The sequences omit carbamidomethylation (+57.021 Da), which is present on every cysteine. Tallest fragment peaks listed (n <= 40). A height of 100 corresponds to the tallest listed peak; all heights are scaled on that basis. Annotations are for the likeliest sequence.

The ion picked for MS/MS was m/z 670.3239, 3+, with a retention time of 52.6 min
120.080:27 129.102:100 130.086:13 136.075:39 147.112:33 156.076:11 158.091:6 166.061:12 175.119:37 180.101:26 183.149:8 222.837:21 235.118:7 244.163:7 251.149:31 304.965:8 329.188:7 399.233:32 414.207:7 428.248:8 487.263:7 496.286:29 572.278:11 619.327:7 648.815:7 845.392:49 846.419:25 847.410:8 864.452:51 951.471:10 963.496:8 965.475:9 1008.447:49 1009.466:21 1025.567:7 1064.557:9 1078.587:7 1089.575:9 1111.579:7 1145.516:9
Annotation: 175.119 = y1 +R, 572.278 = y4 +YSF, 845.392 = y6 +CL, 1008.447 = y7 +Y, 1145.516 = y8 +H, 399.233 = b3 +RLE, 496.286 = b4 +P, 864.452 = b8, 158.091 = y1-NH3, 120.080 = immonium F, 136.075 = immonium Y
Suggested sequence: RLEPPPSSHYCLYSFR
Confidence: 90%
Modifications: only the fixed ones
Calculated monoisotopic mass: 2007.9625 Da
Bond coverage: 7 of 15
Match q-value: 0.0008
Residues whose order the peaks leave open: R1-E3, P5-S8, C11-L12, Y13-F15

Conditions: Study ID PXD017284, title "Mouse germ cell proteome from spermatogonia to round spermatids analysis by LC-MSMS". Taxon: Mus musculus. The sample: material: male germ cells; fraction: fraction 5. The proteins were cleaved with trypsin. The peptide ions were fragmented by HCD; the mass spectrometer was Q Exactive HF.